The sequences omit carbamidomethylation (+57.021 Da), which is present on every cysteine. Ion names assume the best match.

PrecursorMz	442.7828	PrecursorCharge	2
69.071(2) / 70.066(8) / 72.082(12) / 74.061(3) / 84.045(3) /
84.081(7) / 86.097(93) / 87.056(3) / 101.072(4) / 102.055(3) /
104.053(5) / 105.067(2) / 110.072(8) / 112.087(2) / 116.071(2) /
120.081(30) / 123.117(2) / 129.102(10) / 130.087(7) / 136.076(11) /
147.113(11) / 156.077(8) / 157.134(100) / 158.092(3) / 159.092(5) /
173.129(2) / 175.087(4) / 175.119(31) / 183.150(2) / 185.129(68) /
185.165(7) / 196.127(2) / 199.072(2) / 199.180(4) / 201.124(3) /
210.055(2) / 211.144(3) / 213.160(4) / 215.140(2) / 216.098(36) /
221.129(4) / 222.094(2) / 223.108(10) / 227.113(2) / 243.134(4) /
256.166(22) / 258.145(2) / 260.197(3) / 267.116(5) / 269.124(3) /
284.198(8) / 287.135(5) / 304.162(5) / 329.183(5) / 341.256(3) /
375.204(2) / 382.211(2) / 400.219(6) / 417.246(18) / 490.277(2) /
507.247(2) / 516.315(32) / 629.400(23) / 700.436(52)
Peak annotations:
175.119: y1
304.162: y2
417.246: y3
516.315: y4
629.400: y5
700.436: y6
185.129: b2
256.166: b3
158.092: y1-17
287.135: y2-17
400.219: y3-17
157.134: a2
185.165: internal LV-28
213.160: internal LV
215.140: internal IE-28
243.134: internal IE
284.198: internal ALV
72.082: imm. V
84.045: imm. E-18
86.097: imm. L/I
102.055: imm. E
112.087: imm. R-17
Possible sequences:
* ALALVIER	0.99
Mods: none
Chemical formula: C40H73N11O11
Monoisotopic mass: 883.5491 Da
Share of listed intensity explained: 68%
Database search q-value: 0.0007
Species: Caenorhabditis elegans
Measured neutral mass: 883.551 Da

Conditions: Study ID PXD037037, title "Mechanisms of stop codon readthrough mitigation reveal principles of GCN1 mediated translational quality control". Species in the dataset: Caenorhabditis elegans and Homo sapiens. Protein cleavage by trypsin. Precursors were fragmented using HCD; instrument: Q Exactive HF.